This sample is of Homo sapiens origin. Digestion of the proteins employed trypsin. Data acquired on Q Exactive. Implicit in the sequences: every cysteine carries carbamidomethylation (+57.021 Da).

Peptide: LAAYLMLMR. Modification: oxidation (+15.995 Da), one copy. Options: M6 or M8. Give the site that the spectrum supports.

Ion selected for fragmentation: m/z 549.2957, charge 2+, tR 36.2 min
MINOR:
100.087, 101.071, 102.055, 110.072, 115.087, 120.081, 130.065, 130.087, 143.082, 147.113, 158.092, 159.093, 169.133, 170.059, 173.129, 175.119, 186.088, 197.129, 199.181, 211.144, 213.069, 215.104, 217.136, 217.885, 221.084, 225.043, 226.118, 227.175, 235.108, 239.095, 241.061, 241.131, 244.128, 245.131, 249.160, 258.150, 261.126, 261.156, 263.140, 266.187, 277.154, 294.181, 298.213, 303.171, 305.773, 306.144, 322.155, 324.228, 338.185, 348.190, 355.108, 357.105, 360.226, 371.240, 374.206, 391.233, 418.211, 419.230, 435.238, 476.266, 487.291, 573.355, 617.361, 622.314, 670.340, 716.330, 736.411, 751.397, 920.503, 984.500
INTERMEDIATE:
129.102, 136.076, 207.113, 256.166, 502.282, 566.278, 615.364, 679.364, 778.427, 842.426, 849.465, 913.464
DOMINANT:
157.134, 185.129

site: M8 | peptide: LAAYLMLM(ox)R. The modification must be on M8, not on M6, to fit y2 at 322.155 and y3 at 435.238.

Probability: 99%
Ions assigned:
mz,ion
185.129,b2
157.134,a2
849.465,y7-CH4SO
256.166,b3
136.076,imm(Y)
679.364,y5
615.364,y5-CH4SO
566.278,y4
778.427,y6-CH4SO
207.113,internal-AY-CO
913.464,y7
502.282,y4-CH4SO
842.426,y6
175.119,y1
235.108,internal-AY
920.503,y8-CH4SO
435.238,y3
391.233,a4
984.500,y8
371.240,y3-CH4SO
306.144,internal-AAY
348.190,internal-AYL
249.160,internal-YL-CO
419.230,b4
277.154,internal-YL
158.092,y1-NH3
322.155,y2
143.082,internal-AA
115.087,internal-AA-CO
261.126,internal-LM(ox)
217.136,internal-LM-CO
245.131,internal-LM
418.211,y3-NH3